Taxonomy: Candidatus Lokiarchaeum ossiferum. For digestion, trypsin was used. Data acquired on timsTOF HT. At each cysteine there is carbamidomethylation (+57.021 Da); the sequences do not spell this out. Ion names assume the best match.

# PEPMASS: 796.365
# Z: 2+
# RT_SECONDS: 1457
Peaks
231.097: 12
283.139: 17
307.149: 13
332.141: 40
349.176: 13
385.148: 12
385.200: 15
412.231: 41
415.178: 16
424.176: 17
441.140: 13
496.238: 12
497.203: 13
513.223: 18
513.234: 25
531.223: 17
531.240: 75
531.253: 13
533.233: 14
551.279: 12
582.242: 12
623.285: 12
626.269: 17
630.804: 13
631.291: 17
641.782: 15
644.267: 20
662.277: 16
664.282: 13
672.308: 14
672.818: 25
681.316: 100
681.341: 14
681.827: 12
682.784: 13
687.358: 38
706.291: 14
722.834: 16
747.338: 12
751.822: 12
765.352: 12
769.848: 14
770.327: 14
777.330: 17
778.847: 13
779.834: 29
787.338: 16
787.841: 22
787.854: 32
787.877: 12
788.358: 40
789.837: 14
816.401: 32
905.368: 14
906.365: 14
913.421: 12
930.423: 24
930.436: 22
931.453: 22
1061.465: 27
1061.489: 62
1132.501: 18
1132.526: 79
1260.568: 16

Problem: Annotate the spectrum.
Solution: 412.231 y3 +HQK | 687.358 y5 +FQ | 816.401 y6 +E | 930.436 y7 +N | 1061.489 y8 +M | 1132.526 y9 +A | 1260.568 y10 +Q | 630.804 y10++ | 681.316 y11++ +T | 231.097 b2 +TE | 332.141 b3 +T | 531.240 b5 +QA | 662.277 b6 +M | 905.368 b8 +NE | 913.421 y7-NH3 | 672.308 y11-H2O++ | 513.234 b5-H2O | 644.267 b6-H2O | 787.854 precursor-NH3++ | 788.358 precursor-NH3++ iso1 | 906.365 b8 iso1

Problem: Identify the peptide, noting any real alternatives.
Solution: TETQAMNEFQHQK
ID confidence: secure

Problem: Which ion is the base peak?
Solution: The peak at m/z 681.316 is the ion y11++, which here means the last 11 residues (TQAMNEFQHQK), charge 2+.

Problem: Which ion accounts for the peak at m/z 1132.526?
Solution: Identity of m/z 1132.526: y9 - the last 9 residues (AMNEFQHQK), charge 1+.

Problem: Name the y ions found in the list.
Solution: y3, y5, y6, y7, y8, y9, y10 and y11.

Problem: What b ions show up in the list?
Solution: b2, b3, b5, b6 and b8.